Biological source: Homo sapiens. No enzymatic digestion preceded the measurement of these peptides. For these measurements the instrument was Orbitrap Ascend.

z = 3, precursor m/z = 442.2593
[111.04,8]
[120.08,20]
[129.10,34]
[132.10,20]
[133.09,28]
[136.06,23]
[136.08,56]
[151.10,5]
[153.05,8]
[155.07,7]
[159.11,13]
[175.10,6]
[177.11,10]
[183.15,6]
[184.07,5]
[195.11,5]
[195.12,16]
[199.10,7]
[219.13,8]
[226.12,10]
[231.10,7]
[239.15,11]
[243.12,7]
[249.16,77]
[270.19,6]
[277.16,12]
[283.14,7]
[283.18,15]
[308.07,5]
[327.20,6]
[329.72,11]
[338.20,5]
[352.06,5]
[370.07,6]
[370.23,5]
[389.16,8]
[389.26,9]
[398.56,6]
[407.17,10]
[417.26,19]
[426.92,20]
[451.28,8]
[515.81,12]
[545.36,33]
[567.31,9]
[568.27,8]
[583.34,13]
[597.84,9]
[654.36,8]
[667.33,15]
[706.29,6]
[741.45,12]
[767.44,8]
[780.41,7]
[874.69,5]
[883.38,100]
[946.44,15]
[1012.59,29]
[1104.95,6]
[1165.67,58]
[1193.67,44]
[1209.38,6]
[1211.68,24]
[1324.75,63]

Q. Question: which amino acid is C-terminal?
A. L/I = leucine or isoleucine.

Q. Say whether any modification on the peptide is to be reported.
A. Nope.

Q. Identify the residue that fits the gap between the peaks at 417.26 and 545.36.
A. The interval measures 128.10 and matches lysine (K), residue mass 128.09.

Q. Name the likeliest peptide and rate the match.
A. RLFKIDKEYL
Estimated probability: 0.99
Runners-up: none in contention

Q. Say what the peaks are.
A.
120.08 → immonium F
132.10 → y1
136.08 → immonium Y
270.19 → b2
277.16 → y2-H2O
329.72 → b5++
389.26 → a3
417.26 → b3
451.28 → b7++
515.81 → b8++
545.36 → b4
667.33 → y5
780.41 → y6
1012.59 → b8-H2O
1165.67 → a9
1193.67 → b9

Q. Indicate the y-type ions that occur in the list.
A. y1, y5 and y6.

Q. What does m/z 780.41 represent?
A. m/z 780.41: y6, the last 6 residues (IDKEYL), charge 1+.

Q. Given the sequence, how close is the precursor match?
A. Calc. m/z 442.2590, error +0.8 ppm.